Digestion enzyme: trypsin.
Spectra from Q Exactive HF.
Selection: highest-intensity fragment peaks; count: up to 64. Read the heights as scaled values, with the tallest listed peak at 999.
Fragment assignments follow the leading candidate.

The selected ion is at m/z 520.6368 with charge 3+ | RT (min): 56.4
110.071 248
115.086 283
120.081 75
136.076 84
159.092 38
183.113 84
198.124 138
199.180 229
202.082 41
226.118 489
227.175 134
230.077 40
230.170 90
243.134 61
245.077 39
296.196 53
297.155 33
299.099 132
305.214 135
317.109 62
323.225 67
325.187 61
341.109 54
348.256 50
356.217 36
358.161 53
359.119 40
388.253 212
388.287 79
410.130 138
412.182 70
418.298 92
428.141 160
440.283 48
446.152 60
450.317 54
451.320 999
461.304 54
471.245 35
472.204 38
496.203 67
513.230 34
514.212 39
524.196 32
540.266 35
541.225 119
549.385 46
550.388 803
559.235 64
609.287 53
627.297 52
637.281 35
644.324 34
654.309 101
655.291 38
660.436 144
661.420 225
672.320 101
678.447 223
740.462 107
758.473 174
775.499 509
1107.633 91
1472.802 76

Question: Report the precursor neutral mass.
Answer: Mass (neutral) 1558.889 Da, computed as (m/z − 1.00728) × 3.

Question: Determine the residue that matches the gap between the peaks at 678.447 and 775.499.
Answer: Observed 97.052, residue mass 97.053, matched to proline (P).

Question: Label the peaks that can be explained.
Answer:
| m/z | ion |
|---|---|
| 451.320 | y1 +K[TMTpro] |
| 550.388 | y2 +V |
| 678.447 | y3 +Q |
| 775.499 | y4 +P |
| 388.253 | y4++ |
| 227.175 | b2 +IL |
| 356.217 | b3 +E |
| 471.245 | b4 +D |
| 672.320 | b6 +NS |
| 660.436 | y3-H2O |
| 661.420 | y3-NH3 |
| 758.473 | y4-NH3 |
| 654.309 | b6-H2O |
| 655.291 | b6-NH3 |
| 199.180 | a2 |
| 644.324 | a6 |
| 198.124 | internal-PQ-CO |
| 202.082 | internal-NS |
| 226.118 | internal-PQ |
| 230.077 | internal-DN |
| 243.134 | internal-LE |
| 245.077 | internal-ED |
| 299.099 | internal-DNS-H2O |
| 317.109 | internal-DNS |
| 325.187 | internal-PQV |
| 341.109 | internal-EDN-H2O |
| 358.161 | internal-LED |
| 359.119 | internal-EDN |
| 446.152 | internal-EDNS |
| 472.204 | internal-LEDN |
| 305.214 | intact tag |

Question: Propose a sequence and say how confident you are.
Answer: ILEDNSIPQVK[TMTpro]
Match confidence: firm, 99%